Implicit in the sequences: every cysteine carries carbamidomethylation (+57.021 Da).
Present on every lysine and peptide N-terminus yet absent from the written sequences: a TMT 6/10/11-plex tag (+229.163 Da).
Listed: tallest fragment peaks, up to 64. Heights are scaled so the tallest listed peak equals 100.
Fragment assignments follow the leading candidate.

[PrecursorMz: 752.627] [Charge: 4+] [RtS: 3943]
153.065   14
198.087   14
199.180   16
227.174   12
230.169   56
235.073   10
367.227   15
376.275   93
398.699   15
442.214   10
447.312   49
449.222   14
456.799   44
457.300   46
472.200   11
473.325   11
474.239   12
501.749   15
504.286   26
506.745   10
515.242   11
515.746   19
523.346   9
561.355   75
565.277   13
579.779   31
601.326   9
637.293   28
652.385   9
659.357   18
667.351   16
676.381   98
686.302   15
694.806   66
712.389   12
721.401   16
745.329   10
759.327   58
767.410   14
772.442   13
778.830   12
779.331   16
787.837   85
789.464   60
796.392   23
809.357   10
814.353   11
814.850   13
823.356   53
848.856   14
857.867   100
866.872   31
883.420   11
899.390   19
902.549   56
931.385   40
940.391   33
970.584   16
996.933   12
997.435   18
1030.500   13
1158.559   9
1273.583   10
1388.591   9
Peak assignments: y1+ +K (376.275); y2+ +A (447.312); y3+ +N (561.355); y4+ +D (676.381); y5+ +L (789.464); y6+ +L (902.549); b1+ +H (367.227); b2+ +H (504.286); b3+ +Y (667.351); b4+ +E (796.392); b4++ (398.699); b5+ +S (883.420); b5++ (442.214); b6+ +F (1030.500); b6++ (515.746); b7+ +Q (1158.559); b7++ (579.779); b8+ +D (1273.583); b8++ (637.293); b9++ +D (694.806); b10++ +E (759.327); b11++ +G (787.837); b12++ +A (823.356); b13++ +S (866.872); b14++ +M(ox) (940.391); b15++ +L (996.933); y4-NH3+ (659.357); y5-NH3+ (772.442); b6-H2O++ (506.745); b11-H2O++ (778.830); b11-NH3++ (779.331); b12-H2O++ (814.353); b12-NH3++ (814.850); b13-H2O++ (857.867); b14-H2O++ (931.385); LI-CO internal (199.180); LI internal (227.174); SM(ox) internal (235.073); whole tag (230.169); b15++ isotope (997.435)
Proposed sequence: HHYESFQDDEGASM(ox)LILLDNAK
Estimated confidence: 0.99
Modified residues: oxidation on M14 | Formula: C126[13C]8H205N31[15N]2O43S | Monoisotopic mass: 3006.4799 Da | Explained intensity: 79% | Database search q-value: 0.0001 | Measured neutral mass: 3006.479 Da | Residues whose order the peaks leave open: none

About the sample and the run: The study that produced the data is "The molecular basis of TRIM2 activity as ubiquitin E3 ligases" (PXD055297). The study's record names Homo sapiens and Mus musculus. Experimental condition: method: TMT isobaric labelling, high pH reversed-phase fractionation, nanoLC-MS/MS DDA; fraction: fraction 11. Digestion enzyme: trypsin. Note that fragmentation was by HCD.